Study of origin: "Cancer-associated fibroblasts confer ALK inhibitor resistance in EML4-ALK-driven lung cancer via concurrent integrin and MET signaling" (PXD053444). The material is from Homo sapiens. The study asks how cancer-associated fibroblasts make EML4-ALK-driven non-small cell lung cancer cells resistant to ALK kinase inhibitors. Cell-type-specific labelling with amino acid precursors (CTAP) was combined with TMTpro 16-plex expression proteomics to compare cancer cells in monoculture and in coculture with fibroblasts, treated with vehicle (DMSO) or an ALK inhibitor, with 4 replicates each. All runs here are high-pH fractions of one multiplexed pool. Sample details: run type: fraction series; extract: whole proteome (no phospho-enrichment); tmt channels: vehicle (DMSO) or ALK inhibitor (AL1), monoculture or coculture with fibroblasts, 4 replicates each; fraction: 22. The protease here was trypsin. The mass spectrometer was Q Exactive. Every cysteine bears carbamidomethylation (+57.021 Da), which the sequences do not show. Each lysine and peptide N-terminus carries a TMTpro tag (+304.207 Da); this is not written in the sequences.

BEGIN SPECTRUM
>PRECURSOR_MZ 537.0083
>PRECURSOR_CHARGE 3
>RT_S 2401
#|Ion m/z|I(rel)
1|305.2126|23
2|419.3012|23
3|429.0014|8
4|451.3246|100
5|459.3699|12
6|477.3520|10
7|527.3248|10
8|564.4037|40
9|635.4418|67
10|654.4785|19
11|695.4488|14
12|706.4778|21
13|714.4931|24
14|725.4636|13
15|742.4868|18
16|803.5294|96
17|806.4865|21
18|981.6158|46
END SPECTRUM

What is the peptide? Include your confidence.
RM[+15.9949]VVPAALK - 0.99

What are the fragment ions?
305.2126 (intact tag); 451.3246 (y1+); 564.4037 (y2+); 635.4418 (y3+); 706.4778 (y4+); 742.4868 (b4-CH4SO+); 803.5294 (y5+); 806.4865 (b4+); 981.6158 (b7-CH4SO+)

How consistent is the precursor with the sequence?
With a calculated m/z of 537.0087, the error comes to -0.7 ppm.